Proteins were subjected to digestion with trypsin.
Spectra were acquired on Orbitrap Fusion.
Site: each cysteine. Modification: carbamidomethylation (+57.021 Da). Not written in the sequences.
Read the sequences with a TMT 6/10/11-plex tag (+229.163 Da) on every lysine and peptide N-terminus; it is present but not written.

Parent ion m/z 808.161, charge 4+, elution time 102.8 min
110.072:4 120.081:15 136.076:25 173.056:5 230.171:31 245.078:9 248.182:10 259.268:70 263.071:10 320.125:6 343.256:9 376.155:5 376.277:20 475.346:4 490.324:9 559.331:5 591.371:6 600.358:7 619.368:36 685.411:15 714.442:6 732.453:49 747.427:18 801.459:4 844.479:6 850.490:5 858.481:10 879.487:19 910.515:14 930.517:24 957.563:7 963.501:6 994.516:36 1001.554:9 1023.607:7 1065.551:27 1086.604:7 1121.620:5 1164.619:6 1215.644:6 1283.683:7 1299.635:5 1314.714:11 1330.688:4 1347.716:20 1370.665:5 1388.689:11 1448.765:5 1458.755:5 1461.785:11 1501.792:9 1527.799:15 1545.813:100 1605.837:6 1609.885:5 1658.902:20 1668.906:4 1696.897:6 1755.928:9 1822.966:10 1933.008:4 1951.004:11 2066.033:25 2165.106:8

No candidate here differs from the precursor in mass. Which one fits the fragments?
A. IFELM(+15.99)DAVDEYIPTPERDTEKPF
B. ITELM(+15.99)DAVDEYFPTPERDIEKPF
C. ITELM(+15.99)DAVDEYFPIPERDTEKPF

A = IFELM(+15.99)DAVDEYIPTPERDTEKPF. Matched b and y fragment ions: 18 for A, 1 for B and 4 for C.

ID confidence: 0.99
Ions assigned: 120.081 -> immonium F, 136.076 -> immonium Y, 230.171 -> cleaved tag, 245.078 -> internal DE, 263.071 -> internal M(+15.99)D, 343.256 -> b_1, 376.155 -> internal LM(+15.99)D, 490.324 -> b_2, 591.371 -> a_3, 619.368 -> b_3, 685.411 -> internal TEKP, 714.442 -> b_4-H2O, 732.453 -> b_4, 850.490 -> y_5, 879.487 -> b_5, 930.517 -> b_6-CH4SO, 994.516 -> b_6, 1001.554 -> b_7-CH4SO, 1065.551 -> b_7, 1121.620 -> y_7, 1164.619 -> b_8, 1215.644 -> b_9-CH4SO, 1330.688 -> y_9-NH3, 1347.716 -> y_9, 1370.665 -> y_21++, 1448.765 -> y_10, 1527.799 -> y_11-H2O, 1545.813 -> y_11, 1658.902 -> y_12, 1933.008 -> y_14-H2O, 1951.004 -> y_14, 2066.033 -> y_15, 2165.106 -> y_16